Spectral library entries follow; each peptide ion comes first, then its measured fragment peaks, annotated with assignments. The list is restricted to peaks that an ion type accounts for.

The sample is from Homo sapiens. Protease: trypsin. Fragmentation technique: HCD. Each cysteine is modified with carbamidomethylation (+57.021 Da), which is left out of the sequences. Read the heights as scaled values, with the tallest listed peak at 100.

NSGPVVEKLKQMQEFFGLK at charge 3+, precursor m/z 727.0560
155.081, 61 int. GP
169.133, 76 int. PV-CO
171.112, 17 int. GL
174.087, 66 a2
184.071, 18 b2-H2O
185.055, 31 b2-NH3
197.128, 66 int. PV
201.123, 45 int. VE-CO
202.082, 100 b2
229.117, 34 int. VE
254.149, 44 int. GPV
258.108, 17 int. QE
259.103, 16 b3
317.216, 35 y3
341.179, 16 int. SGPV
353.217, 17 int. GPVV
357.211, 15 int. VEK
371.228, 31 int. EKL
464.284, 32 y4
611.352, 33 y5
641.020, 36 y16 3+
660.031, 16 y17 3+
740.395, 33 y6
748.913, 32 y12 2+
804.430, 17 y13-H2O 2+
862.970, 90 y14 2+
868.449, 51 y7
912.504, 36 y15 2+
961.030, 48 y16 2+
989.541, 42 y17 2+
999.493, 70 y8
1033.057, 17 y18 2+
1109.537, 16 y9-H2O
1127.549, 49 y9
1255.639, 68 y10
1368.720, 18 y11
Confidence in the match: confident, 99%

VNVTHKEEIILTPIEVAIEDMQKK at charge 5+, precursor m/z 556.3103
101.072, 26 immonium Q
102.055, 41 immonium E
104.053, 26 immonium M
110.072, 28 immonium H
129.102, 61 y1-H2O
147.113, 36 y1
183.113, 24 int. VT-H2O
183.149, 89 int. PI-CO
199.181, 43 int. II-CO
201.123, 63 int. VT
211.144, 45 int. PI
214.119, 62 b2
215.139, 27 int. LT
227.175, 23 int. II
229.118, 24 int. EV
243.134, 35 int. EI
275.208, 22 y2
340.187, 51 int. PIE
439.256, 24 int. PIEV
446.233, 27 y7 2+
467.587, 83 y12 3+
481.753, 48 y8 2+
510.295, 29 int. PIEVA
525.783, 68 b9 2+
531.287, 33 y9 2+
534.310, 22 y4
582.327, 81 b10 2+
586.802, 30 y10-H2O 2+
595.808, 68 y10 2+
638.872, 22 b11 2+
649.334, 37 y5
652.353, 27 y11 2+
680.389, 33 b12-H2O 2+
680.890, 35 b12-H2O 2+ isotope
689.392, 31 b12 2+
700.877, 100 y12 2+
778.377, 72 y6
891.462, 39 y7
962.498, 65 y8
1190.613, 23 y10
Confidence in the match: confident, 99%